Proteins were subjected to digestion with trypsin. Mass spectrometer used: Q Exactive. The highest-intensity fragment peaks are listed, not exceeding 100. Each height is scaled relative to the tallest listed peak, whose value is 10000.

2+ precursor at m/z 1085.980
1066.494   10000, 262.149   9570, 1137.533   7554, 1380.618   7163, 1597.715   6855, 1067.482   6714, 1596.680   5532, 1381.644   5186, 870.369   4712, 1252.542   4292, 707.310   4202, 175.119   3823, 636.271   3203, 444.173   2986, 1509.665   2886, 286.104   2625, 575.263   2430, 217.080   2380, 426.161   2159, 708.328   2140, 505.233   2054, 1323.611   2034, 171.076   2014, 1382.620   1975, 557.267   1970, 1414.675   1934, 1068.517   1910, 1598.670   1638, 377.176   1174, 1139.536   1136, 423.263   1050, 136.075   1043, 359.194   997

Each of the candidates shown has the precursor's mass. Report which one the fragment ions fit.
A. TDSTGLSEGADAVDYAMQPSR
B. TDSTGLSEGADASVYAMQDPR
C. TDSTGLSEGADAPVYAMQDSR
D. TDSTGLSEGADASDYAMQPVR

Choice C (TDSTGLSEGADAPVYAMQDSR). Matched fragment ions of the b and y series: 11 for A, 10 for B, 16 for C and 10 for D.

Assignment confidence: near certain, 99%
Annotated peaks:
1066.494  y9
262.149  y2
1137.533  y10
1380.618  y13
1596.680  y15
870.369  y7
1252.542  y11
707.310  y6
175.119  y1
636.271  y5
444.173  b5-H2O
1509.665  y14
286.104  b3-H2O
575.263  b6
217.080  b2
505.233  y4
1323.611  y12
377.176  y3
136.075  imm. Y